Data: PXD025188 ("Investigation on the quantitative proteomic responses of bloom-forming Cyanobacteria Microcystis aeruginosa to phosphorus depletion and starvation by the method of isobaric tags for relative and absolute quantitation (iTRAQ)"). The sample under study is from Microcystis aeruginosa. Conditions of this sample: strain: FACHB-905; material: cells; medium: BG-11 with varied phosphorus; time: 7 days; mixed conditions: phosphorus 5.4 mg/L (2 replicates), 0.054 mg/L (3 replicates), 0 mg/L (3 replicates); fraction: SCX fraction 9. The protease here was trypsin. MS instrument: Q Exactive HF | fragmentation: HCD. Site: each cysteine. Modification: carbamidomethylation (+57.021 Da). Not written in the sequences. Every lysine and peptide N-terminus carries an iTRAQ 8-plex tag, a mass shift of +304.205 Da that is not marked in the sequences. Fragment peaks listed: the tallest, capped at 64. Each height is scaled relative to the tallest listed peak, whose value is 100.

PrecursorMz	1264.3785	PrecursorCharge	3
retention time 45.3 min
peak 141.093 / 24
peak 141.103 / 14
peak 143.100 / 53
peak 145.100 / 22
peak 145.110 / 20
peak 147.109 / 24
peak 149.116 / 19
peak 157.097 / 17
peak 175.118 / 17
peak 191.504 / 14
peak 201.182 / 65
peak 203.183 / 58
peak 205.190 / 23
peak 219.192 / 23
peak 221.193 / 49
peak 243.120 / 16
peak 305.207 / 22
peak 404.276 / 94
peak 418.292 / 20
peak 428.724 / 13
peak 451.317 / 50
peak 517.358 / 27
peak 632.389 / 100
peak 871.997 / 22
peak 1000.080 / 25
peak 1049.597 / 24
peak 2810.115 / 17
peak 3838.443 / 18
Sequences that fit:
1. VLN[+0.9840]GLKETYNSLGVPISSTVQAIQAM[+15.9949]K: low
Precursor neutral mass: 3790.114 Da
Fragment ions: 404.276 is b1; 451.317 is y1; 517.358 is b2; 632.389 is b3; 1000.080 is b13^2+; 1049.597 is b14^2+